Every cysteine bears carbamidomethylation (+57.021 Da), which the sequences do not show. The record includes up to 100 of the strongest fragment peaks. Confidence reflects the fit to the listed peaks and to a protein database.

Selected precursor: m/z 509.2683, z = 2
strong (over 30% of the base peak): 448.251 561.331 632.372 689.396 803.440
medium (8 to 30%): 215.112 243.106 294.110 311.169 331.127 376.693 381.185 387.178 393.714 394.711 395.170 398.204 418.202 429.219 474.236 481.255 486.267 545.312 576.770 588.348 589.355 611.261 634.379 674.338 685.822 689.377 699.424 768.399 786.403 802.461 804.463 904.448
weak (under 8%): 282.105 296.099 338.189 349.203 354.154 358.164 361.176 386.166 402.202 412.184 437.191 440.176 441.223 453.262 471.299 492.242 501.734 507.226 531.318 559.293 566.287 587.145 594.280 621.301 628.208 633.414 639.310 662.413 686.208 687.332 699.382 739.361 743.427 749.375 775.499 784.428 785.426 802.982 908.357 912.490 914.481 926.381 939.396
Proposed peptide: DVNGAISSVR
Certainty: high
Mods: none
Calculated mass: 1016.5251 Da
Matched intensity: 41%
Bond coverage: 5 of 9
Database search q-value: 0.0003
Precursor neutral mass: 1016.522 Da
Residues the ladder does not order: D1-V2, S7-R10
Fragment assignments: y_8 (803.440) | y_5 (561.331) | y_7 (689.396) | y_6 (632.372) | y_4 (448.251) | y_8-17 (786.403) | internal NGA (243.106) | y_8-17(2+) (393.714) | b_5-17 (440.176) | b_4 (386.166) | y_8-18 (785.426) | b_7-18 (639.310)

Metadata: Sample origin: Flavobacterium johnsoniae. Digested with trypsin. MS used: timsTOF Pro.